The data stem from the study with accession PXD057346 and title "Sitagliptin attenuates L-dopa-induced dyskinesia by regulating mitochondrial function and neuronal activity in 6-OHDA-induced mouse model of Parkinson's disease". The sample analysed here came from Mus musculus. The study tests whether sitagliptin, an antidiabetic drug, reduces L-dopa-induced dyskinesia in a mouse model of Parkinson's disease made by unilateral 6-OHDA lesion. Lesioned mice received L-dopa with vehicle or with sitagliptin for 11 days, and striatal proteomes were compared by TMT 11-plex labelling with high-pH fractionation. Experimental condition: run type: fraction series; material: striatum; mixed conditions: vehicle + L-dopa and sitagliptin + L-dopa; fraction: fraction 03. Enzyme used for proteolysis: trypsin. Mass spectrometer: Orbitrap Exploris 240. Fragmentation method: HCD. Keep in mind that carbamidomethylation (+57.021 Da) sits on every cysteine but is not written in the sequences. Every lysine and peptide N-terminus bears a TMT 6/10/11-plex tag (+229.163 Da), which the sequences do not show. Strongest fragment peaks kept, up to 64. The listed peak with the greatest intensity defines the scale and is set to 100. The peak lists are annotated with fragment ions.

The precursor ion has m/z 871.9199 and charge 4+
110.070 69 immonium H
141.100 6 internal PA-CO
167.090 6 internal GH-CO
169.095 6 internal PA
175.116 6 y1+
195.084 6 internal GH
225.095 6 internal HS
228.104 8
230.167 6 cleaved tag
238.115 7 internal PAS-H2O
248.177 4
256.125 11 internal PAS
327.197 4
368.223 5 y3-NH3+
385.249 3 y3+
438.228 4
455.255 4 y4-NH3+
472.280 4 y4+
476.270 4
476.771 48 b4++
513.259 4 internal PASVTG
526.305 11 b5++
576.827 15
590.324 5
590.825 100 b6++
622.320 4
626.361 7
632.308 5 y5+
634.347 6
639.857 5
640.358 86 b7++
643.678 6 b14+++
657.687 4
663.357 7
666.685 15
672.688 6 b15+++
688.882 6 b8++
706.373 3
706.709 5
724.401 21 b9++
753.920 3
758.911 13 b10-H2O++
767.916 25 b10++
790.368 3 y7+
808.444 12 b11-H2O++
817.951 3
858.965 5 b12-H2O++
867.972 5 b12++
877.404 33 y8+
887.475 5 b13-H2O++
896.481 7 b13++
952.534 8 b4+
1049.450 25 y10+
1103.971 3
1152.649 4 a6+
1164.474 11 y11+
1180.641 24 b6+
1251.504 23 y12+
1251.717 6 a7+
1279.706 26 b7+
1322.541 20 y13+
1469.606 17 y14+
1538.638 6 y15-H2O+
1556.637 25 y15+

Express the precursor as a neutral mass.
It is 3483.650 Da, since (m/z − 1.00728) × 4 gives that value.

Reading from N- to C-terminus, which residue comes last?
It is arginine (R).

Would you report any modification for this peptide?
No, none to report.

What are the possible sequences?
  KYSDVEVPASVTGHSFASDGDSGTCSPLR	very strong, 99%